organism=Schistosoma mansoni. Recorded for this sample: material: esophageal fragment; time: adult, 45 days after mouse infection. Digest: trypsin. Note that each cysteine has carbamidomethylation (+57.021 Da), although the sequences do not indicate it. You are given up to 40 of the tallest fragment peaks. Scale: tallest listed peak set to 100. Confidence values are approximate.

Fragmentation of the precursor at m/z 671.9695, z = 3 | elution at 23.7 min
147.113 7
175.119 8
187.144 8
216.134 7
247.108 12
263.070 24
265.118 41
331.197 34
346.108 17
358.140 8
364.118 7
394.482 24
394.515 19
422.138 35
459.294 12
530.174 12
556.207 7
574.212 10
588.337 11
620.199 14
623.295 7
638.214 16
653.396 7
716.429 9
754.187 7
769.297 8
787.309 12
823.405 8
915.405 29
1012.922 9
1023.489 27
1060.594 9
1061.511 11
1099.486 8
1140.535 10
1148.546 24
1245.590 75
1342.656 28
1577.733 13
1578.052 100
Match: EYM[+15.9949]DTIPSDDDKEKPSK
Assignment confidence: 99%
PTMs: oxidation on M3
Formula: C84H132N20O35S
Calculated mass: 2012.8885 Da
Share of listed intensity explained: 49%
Backbone bonds with an ion: 8 of 16
Observed mass: 2012.887 Da
Stretches of unproven order: E1-I6, P15-S16
Fragment assignments:
147.113 7 y1
175.119 8 ?
187.144 8 ?
216.134 7 y2-H2O
247.108 12 ?
263.070 24 internal M[+15.9949]D
265.118 41 a2
331.197 34 y3
346.108 17 internal M[+15.9949]DT-H2O
358.140 8 ?
364.118 7 internal M[+15.9949]DT
394.482 24 ?
394.515 19 ?
422.138 35 b3-H2O
459.294 12 y4
530.174 12 internal PSDDD
556.207 7 ?
574.212 10 ?
588.337 11 y5
620.199 14 ?
623.295 7 y11²⁺
638.214 16 b5-H2O
653.396 7 ?
716.429 9 y6
754.187 7 ?
769.297 8 b6
787.309 12 ?
823.405 8 ?
915.405 29 ?
1012.922 9 ?
1023.489 27 ?
1060.594 9 ?
1061.511 11 y9
1099.486 8 ?
1140.535 10 ?
1148.546 24 y10
1245.590 75 y11
1342.656 28 ?
1577.733 13 ?
1578.052 100 ?